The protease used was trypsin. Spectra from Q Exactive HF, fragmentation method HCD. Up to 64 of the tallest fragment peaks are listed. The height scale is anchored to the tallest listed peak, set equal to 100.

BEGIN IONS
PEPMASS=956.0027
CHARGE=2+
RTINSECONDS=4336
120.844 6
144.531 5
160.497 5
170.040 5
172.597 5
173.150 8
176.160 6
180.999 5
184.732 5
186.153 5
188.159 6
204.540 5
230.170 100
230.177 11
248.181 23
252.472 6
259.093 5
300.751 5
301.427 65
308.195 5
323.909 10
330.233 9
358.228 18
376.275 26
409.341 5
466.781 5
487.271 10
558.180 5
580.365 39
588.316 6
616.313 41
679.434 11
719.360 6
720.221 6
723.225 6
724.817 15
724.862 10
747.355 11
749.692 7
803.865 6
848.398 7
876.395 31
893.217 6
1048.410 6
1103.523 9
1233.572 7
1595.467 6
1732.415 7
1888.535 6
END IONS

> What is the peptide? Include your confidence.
{"(tmt)-QEEMELNEVGFK(tmt)": "near certain, 99%"}

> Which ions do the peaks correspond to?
{"y1+": 376.275, "y3+": 580.365, "y4+": 679.434, "b1+": 358.228, "b2+": 487.271, "b3+": 616.313, "b4+": 747.355, "b5+": 876.395, "b7+": 1103.523, "a1+": 330.233, "a3+": 588.316, "a4+": 719.360, "a5+": 848.398, "tag ion": 230.170}

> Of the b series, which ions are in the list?
b1, b2, b3, b4, b5 and b7.

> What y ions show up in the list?
y1, y3 and y4.

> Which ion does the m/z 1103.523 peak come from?
m/z 1103.523 is b7+: the first 7 residues (QEEMELN), charge 1+.

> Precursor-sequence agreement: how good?
Referenced to the computed m/z of 956.0003, the error is +2.5 ppm.